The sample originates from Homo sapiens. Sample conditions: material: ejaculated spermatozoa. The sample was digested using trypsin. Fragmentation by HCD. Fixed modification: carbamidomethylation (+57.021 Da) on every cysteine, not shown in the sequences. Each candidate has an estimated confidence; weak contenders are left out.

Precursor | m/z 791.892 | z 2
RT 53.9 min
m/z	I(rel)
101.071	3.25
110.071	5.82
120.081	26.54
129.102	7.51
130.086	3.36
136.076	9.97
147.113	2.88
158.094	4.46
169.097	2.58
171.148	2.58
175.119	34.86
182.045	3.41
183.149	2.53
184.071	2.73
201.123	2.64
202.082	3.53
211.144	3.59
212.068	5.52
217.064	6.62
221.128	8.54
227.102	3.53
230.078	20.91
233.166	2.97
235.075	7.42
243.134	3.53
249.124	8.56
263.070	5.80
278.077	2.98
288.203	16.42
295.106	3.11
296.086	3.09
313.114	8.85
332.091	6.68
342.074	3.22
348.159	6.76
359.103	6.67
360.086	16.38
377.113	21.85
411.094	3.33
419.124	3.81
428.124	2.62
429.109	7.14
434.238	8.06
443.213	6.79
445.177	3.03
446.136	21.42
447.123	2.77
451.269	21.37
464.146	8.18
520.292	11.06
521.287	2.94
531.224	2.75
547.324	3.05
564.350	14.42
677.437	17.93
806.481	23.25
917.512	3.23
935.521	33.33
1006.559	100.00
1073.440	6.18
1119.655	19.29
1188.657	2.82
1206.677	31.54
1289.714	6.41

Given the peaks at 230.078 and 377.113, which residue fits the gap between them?
The step is 147.035; methionine (M) with oxidation has residue mass 147.035 and matches it.

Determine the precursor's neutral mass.
1581.769 Da, where the mass equals 2 times (m/z − 1.00728).

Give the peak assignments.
{"immonium Y": 136.076, "y1-NH3": 158.094, "y1": 175.119, "int(SI)": 201.123, "a2": 202.082, "b2-H2O": 212.068, "int(M(ox)S-H2O)": 217.064, "b2": 230.078, "int(M(ox)S)": 235.075, "int(EL)": 243.134, "int(DM(ox))": 263.070, "y2": 288.203, "b3-CH4SO": 313.114, "int(M(ox)SI)": 348.159, "b3-H2O": 359.103, "b3-NH3": 360.086, "b3": 377.113, "y3-NH3": 434.238, "int(IAEE)": 443.213, "b4-H2O": 446.136, "b4-NH3": 447.123, "y3": 451.269, "b4": 464.146, "y4-NH3": 547.324, "y4": 564.350, "y5": 677.437, "y6": 806.481, "y7-H2O": 917.512, "y7": 935.521, "y8": 1006.559, "y10-H2O": 1188.657, "y10": 1206.677, "y11-CH4SO": 1289.714}

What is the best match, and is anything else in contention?
NDM(ox)SIAEELLYLR - 99%

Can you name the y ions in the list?
y1, y2, y3, y4, y5, y6, y7, y8 and y10.

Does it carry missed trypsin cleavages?
Zero.